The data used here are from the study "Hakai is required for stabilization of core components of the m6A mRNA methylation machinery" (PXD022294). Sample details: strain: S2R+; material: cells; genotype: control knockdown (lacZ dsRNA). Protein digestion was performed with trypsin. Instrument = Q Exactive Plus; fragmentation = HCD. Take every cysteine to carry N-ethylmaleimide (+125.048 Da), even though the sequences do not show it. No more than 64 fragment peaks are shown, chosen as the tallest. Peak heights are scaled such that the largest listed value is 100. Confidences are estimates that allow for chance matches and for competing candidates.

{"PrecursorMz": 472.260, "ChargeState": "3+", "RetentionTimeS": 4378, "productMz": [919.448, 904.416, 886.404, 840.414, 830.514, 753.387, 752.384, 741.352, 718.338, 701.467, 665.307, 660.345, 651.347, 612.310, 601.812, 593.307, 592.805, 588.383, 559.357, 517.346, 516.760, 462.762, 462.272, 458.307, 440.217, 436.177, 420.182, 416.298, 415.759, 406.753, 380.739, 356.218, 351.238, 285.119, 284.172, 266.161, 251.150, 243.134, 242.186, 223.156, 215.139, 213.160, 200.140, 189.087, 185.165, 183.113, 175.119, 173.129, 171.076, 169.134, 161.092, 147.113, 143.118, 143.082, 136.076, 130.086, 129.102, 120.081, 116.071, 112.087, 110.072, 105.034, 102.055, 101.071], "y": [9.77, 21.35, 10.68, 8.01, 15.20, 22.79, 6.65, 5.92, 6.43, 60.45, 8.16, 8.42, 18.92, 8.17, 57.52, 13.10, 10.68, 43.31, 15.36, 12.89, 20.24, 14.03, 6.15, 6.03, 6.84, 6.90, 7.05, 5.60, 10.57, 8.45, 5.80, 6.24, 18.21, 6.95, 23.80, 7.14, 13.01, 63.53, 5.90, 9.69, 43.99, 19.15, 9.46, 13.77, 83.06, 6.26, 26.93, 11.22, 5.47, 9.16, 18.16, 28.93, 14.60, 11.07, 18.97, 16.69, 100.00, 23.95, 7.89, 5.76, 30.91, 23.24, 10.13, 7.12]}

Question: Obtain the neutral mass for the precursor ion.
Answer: The m/z less the proton mass (1.00728), all multiplied by 3, is 1413.758 Da.

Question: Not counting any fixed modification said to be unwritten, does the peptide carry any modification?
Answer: No, none.

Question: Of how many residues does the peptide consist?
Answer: The peptide has 12 residues.

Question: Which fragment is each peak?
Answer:
* 147.11 = y1 +K
* 284.17 = y2 +H
* 612.31 = y5 +NVD
* 741.35 = y6 +E
* 904.42 = y7 +Y
* 516.76 = y8++ +K
* 601.81 = y10++ +GL
* 651.35 = y11++ +V
* 213.16 = b2 +LV
* 129.10 = y1-H2O
* 130.09 = y1-NH3
* 266.16 = y2-H2O
* 886.40 = y7-H2O
* 592.81 = y10-H2O++
* 185.17 = a2
* 242.19 = a3
* 462.27 = GLKY internal
* 102.06 = E immonium
* 110.07 = H immonium
* 136.08 = Y immonium
* 593.31 = y10-H2O++ 13C

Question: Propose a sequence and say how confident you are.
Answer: LVGLKYENVDHK, probability 0.99

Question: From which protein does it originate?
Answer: Failed axon connections (fax, Q95RI5), residues 133 to 144.

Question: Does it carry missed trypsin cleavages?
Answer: The peptide has 1, after K5.

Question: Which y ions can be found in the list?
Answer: y1, y2, y5, y6, y7, y8, y10 and y11.